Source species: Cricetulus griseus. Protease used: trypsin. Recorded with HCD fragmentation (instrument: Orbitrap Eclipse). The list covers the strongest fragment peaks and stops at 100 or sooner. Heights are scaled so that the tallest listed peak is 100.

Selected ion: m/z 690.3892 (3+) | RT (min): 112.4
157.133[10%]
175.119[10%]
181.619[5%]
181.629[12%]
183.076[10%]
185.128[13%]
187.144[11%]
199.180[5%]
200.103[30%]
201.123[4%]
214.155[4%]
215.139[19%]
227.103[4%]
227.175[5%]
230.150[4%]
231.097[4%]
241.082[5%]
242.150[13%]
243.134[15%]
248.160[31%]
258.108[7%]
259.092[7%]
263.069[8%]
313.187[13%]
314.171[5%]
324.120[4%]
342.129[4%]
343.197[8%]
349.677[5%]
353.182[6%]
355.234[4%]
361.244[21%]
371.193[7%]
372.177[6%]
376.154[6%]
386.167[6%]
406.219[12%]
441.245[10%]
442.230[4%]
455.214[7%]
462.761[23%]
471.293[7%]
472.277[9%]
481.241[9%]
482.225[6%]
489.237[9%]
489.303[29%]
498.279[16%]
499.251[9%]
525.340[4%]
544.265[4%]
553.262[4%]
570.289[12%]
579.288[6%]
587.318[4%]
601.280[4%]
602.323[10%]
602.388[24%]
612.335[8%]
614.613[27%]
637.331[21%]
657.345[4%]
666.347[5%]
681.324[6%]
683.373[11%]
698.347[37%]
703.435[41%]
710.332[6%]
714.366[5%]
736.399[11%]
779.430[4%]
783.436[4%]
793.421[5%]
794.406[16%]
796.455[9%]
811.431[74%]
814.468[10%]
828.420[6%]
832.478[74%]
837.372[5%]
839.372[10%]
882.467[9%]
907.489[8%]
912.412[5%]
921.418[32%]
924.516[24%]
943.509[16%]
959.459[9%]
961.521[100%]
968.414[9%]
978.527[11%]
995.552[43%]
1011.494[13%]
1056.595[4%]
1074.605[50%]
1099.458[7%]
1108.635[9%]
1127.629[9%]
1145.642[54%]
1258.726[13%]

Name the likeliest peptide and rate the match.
{"AQLQEQLLALEETLQITK": "secure"}

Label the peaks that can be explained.
y8 = 961.521 | b7 = 811.431 | y7 = 832.478 | y10 = 1145.642 | y9 = 1074.605 | b9 = 995.552 | y6 = 703.435 | b6 = 698.347 | y2 = 248.160 | b2 = 200.103 | y4 = 489.303 | b8 = 924.516 | y5 = 602.388 | y3 = 361.244 | internal-TL = 215.139 | y8-H2O = 943.509 | b7-NH3 = 794.406 | internal-LE = 243.134 | y11 = 1258.726 | internal-QL = 242.150 | internal-LA = 185.128 | b3 = 313.187 | b5 = 570.289 | b9-NH3 = 978.527 | internal-TL-CO = 187.144 | internal-LA-CO = 157.133 | y7-H2O = 814.468 | b2-NH3 = 183.076 | b4 = 441.245 | y10-H2O = 1127.629 | internal-QLQE = 499.251 | b10 = 1108.635 | y4-NH3 = 472.277 | b8-NH3 = 907.489 | internal-TLQ = 343.197 | internal-LQE = 371.193 | internal-EE = 259.092 | y4-H2O = 471.293 | internal-QE = 258.108 | b6-NH3 = 681.324 | internal-LEE = 372.177 | internal-QEQ = 386.167 | internal-LQE-H2O = 353.182 | internal-LL = 227.175 | internal-LL-CO = 199.180 | internal-ALE = 314.171 | internal-EE-H2O = 241.082 | b7-H2O = 793.421 | y2-H2O = 230.150 | internal-QL-CO = 214.155 | a7 = 783.436 | b5-NH3 = 553.262 | internal-QLL = 355.234 | internal-ET = 231.097 | y9-H2O = 1056.595
Likely co-fragmented peptide: DM[+15.9949]IILPEMVGSMVGVYNGK (3+), giving b2 = 263.069 | b3 = 376.154 | y4 = 481.241 | b4 = 489.237 | b5 = 602.323 | y6 = 637.331 | y7 = 736.399 | b7 = 828.420 | b8 = 959.459 | y10 = 1011.494